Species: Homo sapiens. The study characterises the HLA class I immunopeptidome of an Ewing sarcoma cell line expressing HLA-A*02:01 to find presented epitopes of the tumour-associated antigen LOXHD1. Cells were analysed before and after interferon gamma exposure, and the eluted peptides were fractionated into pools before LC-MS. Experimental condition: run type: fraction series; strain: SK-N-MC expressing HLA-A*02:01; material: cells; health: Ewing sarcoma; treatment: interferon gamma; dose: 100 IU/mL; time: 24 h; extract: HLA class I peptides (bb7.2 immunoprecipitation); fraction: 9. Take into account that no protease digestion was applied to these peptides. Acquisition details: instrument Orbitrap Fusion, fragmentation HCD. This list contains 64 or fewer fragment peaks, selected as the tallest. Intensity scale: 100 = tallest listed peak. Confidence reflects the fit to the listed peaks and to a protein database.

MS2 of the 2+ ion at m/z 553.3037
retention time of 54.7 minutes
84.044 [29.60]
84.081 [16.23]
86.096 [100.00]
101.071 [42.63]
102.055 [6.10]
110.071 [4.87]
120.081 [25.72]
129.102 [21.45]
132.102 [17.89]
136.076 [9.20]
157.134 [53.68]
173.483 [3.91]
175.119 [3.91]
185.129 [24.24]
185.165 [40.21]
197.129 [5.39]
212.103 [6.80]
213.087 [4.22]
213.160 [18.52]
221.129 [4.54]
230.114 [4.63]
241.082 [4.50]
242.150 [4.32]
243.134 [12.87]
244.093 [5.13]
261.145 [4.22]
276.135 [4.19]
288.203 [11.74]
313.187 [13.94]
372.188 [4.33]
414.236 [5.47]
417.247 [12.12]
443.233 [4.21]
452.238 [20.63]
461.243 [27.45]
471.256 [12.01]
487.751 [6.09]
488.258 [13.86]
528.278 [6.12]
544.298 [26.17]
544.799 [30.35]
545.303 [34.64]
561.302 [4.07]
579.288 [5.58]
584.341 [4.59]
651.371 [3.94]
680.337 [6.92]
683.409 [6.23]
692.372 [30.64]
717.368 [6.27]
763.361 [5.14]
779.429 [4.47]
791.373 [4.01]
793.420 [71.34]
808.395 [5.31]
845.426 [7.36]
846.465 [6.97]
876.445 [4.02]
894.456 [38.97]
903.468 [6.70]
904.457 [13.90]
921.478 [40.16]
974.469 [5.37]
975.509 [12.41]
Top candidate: ALQTFQERL, probability 99%
Modifications: none
Molecular formula: C49H80N14O15
Precursor error: +0.1 ppm
Intensity explained: 67%
Cleavages seen: 7 of 8
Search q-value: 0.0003
From protein: Golgin subfamily A member 5 (GOLGA5, Q8TBA6)
Location: 346-354
Protein's organism: Homo sapiens
Residues whose order the peaks leave open: A1-L2
Marked peaks: 86.096 is imm. L/I, 793.420 is y6, 157.134 is a2, 101.071 is imm. Q, 921.478 is y7, 545.303 is y4, 692.372 is y5, 544.799 is precursor-18^2+i, 84.044 is imm. E-18, 461.243 is y7^2, 544.298 is precursor-18^2, 120.081 is imm. F, 185.129 is b2, 452.238 is y7-18^2, 132.102 is y1, 313.187 is b3, 904.457 is y7-17, 417.247 is y3, 288.203 is y2, 212.103 is int(QT-18), 903.468 is y7-18, 528.278 is y4-17, 102.055 is imm. E, 414.236 is b4, 230.114 is int(QT), 242.150 is int(LQ), 276.135 is int(FQ), 561.302 is b5